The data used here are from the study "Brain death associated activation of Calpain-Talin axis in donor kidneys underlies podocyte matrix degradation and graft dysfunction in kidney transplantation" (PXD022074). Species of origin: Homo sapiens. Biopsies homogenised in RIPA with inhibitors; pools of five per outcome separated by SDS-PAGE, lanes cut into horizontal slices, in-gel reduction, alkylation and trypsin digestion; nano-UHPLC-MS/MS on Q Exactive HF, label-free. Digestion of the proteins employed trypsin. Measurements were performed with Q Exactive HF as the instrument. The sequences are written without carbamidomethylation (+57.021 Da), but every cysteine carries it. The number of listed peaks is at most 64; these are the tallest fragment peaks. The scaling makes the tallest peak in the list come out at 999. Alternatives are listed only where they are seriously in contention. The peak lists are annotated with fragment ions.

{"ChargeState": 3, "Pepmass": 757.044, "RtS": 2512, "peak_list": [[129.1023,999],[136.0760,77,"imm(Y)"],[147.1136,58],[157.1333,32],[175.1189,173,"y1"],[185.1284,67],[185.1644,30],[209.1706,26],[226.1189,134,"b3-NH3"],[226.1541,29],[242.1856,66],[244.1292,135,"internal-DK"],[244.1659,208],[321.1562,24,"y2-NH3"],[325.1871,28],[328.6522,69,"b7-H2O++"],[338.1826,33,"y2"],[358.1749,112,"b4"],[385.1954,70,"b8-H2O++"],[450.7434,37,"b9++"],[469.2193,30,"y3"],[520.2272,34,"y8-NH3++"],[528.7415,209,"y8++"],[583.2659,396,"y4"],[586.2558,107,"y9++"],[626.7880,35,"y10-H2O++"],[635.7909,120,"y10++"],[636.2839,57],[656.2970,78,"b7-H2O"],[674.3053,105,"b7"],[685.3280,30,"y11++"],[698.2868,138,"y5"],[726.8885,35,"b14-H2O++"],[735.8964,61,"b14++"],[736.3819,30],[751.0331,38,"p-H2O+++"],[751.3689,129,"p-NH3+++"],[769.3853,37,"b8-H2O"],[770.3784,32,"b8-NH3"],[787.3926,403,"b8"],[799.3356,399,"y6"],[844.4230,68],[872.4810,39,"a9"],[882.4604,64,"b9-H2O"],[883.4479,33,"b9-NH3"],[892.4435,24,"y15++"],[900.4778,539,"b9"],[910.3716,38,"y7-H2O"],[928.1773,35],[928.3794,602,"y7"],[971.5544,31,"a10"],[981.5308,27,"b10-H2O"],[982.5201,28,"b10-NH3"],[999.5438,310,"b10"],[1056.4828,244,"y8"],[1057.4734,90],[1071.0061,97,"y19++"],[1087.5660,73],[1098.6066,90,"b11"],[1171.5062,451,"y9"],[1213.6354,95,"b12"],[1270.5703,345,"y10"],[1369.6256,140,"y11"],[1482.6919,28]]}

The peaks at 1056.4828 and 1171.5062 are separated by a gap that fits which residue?
The peaks are 115.0234 apart, matching aspartate (D) with residue mass 115.0269.

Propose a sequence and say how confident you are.
* KGGDQTSLLVVDKETDNMYR - 99%